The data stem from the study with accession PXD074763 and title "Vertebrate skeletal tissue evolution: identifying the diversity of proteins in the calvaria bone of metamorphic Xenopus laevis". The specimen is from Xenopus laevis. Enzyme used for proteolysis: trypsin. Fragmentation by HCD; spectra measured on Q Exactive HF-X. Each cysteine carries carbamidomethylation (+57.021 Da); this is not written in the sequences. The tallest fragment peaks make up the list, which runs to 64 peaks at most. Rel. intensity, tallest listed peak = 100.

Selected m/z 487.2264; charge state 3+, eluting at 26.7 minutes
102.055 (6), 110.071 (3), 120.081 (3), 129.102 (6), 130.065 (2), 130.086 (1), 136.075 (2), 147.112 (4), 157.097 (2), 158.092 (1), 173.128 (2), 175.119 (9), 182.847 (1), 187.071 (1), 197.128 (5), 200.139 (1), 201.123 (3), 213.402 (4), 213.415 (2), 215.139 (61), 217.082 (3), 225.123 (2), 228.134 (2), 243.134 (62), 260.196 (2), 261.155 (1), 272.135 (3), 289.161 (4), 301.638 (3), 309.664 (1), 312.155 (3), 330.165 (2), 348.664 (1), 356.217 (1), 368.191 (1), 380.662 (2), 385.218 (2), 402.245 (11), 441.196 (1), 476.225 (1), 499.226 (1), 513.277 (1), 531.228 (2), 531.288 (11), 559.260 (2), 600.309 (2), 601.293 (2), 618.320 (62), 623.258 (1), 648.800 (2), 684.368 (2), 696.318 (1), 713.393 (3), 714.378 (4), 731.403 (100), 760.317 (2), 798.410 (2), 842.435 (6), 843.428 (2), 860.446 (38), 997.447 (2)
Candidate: VGEISDVHM(ox)WDR
Reliability: 90%
Could also be: none found
PTMs: oxidation on M9
Elemental formula: C62H94N18O21S
Theoretical neutral mass: 1458.6562 Da
Intensity explained: 9%
Bonds covered: 6 of 11
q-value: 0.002
Termini: one end was not made by the enzyme
Marked peaks:
- 102.055: Imm-E
- 110.071: Imm-H
- 129.102: a2
- 157.097: b2
- 158.092: y1-NH3
- 175.119: y1
- 272.135: y2-H2O
- 348.664: y5-CH4SO++
- 380.662: y5++
- 476.225: y3
- 499.226: y8-CH4SO++
- 531.228: y8++
- 559.260: y4-CH4SO
- 623.258: y4
- 696.318: y5-CH4SO
- 760.317: y5
- 997.447: y8-CH4SO